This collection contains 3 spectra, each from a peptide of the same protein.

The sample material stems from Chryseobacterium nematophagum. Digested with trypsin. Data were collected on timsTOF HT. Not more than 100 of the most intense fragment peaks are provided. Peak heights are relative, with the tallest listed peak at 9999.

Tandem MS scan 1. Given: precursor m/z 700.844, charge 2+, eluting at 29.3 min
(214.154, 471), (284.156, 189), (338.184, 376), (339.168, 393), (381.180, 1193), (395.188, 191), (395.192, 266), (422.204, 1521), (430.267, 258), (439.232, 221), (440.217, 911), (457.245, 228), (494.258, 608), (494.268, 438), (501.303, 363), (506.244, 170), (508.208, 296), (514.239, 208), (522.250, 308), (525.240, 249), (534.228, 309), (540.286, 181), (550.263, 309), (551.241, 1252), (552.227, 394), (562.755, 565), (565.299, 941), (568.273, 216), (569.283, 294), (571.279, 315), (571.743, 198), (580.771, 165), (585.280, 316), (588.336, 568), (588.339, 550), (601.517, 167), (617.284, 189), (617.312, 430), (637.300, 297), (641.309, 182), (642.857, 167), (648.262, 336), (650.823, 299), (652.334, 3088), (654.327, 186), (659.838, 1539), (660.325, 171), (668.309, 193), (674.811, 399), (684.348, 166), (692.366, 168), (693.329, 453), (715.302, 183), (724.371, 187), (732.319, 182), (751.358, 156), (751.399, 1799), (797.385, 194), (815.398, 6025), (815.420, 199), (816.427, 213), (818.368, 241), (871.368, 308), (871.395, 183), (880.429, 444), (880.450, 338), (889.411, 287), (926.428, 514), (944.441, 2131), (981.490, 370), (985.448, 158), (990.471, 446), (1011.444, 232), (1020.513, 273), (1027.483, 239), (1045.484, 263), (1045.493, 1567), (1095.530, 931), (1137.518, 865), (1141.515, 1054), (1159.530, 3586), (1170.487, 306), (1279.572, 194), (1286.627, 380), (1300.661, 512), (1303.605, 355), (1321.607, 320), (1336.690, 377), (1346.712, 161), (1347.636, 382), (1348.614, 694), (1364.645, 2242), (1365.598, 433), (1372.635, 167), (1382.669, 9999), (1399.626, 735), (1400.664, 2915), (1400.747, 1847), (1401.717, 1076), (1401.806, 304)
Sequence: QINTEYSALM[Oxidation]SK
Probability correct: 0.99
Matched peaks: 381.180 [y3]; 494.268 [y4]; 565.299 [y5]; 652.334 [y6]; 815.398 [y7]; 944.441 [y8]; 1045.484 [y9]; 1159.530 [y10]; 457.245 [b4]; 1020.513 [b9]; 430.267 [y4-CH4SO]; 501.303 [y5-CH4SO]; 588.336 [y6-CH4SO]; 751.399 [y7-CH4SO]; 797.385 [y7-H2O]; 926.428 [y8-H2O]; 981.490 [y9-CH4SO]; 1027.483 [y9-H2O]; 514.239 [y9-H2O++]; 1095.530 [y10-CH4SO]; 1141.515 [y10-H2O]; 338.184 [b3-H2O]; 339.168 [b3-NH3]; 439.232 [b4-H2O]; 440.217 [b4-NH3]; 568.273 [b5-H2O]; 732.319 [b6-NH3]; 818.368 [b7-H2O]; 889.411 [b8-H2O]; 214.154 [a2]; 508.208 [internal NTEY]

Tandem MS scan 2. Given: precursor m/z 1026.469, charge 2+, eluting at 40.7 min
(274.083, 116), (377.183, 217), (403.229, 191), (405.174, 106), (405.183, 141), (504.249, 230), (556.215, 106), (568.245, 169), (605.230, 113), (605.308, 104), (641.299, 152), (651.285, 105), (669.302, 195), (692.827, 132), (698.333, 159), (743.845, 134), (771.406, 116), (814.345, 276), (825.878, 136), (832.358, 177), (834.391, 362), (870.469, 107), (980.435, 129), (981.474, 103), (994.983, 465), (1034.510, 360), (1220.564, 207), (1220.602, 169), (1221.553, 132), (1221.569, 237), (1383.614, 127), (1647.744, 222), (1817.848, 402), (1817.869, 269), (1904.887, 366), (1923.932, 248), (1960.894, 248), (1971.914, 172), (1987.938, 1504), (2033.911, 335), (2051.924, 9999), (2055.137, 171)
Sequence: M[Oxidation]SGIYTYGETVHM[Oxidation]FVER
Probability correct: 0.99
Matched peaks: 403.229 [y3]; 834.391 [y6]; 1034.510 [y8]; 1220.564 [y10]; 1383.614 [y11]; 1647.744 [y13]; 1817.848 [y15]; 1904.887 [y16]; 405.183 [b4]; 568.245 [b5]; 669.302 [b6]; 832.358 [b7]; 274.083 [b3-H2O]; 504.249 [b5-CH4SO]; 651.285 [b6-H2O]; 814.345 [b7-H2O]; 377.183 [a4]; 641.299 [a6]; 2051.924 [precursor]; 1221.569 [y10 isotope]

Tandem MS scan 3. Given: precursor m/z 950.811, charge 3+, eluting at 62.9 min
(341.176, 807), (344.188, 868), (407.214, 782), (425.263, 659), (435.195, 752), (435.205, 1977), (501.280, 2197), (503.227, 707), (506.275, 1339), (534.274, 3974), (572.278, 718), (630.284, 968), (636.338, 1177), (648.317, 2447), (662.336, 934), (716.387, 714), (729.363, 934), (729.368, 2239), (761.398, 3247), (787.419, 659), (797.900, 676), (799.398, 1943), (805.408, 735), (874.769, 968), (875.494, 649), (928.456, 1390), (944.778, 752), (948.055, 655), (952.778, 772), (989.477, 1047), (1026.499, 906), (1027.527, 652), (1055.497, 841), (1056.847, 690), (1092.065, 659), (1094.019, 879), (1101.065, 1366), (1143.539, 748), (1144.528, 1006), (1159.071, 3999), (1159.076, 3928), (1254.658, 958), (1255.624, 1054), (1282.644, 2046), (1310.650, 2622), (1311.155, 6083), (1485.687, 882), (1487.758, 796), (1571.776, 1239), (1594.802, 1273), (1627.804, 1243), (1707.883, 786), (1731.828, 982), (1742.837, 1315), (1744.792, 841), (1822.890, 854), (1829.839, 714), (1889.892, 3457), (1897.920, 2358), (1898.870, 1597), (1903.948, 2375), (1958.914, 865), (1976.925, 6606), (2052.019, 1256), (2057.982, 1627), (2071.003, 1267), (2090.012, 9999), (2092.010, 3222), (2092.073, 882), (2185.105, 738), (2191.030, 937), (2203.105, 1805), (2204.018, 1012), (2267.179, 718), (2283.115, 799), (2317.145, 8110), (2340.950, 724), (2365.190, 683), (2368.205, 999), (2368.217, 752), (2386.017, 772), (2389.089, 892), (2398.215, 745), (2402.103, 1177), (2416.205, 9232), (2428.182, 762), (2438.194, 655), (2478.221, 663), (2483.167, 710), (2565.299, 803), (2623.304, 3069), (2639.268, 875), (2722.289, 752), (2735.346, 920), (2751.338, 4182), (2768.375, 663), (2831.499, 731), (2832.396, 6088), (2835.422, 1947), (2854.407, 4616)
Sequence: VMGFVNILSFDDKQINTEYSALMSK
Probability correct: 0.99
Matched peaks: 636.338 [y6]; 799.398 [y7]; 928.456 [y8]; 1143.539 [y10]; 572.278 [y10++]; 1627.804 [y14]; 1742.837 [y15]; 1889.892 [y16]; 1976.925 [y17]; 2090.012 [y18]; 2203.105 [y19]; 2317.145 [y20]; 1159.071 [y20++]; 2416.205 [y21]; 1310.650 [y23++]; 2751.338 [y24]; 435.205 [b4]; 534.274 [b5]; 648.317 [b6]; 761.398 [b7]; 1594.802 [b14]; 797.900 [b14++]; 1707.883 [b15]; 2052.019 [b18]; 1026.499 [b18++]; 805.408 [y14-H2O++]; 1958.914 [y17-H2O]; 2185.105 [y19-H2O]; 2398.215 [y21-H2O]; 407.214 [a4]; 1311.155 [y23++ isotope]

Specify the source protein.
4-hydroxyphenylpyruvate dioxygenase (hppD, A0A3M7THX7).

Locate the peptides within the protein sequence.
MSGIYTYGETVHMFVER (135-151), VMGFVNILSFDDKQINTEYSALMSK (201-225), QINTEYSALMSK (214-225).

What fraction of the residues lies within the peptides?
Out of 376 residues, 42; that is 11%.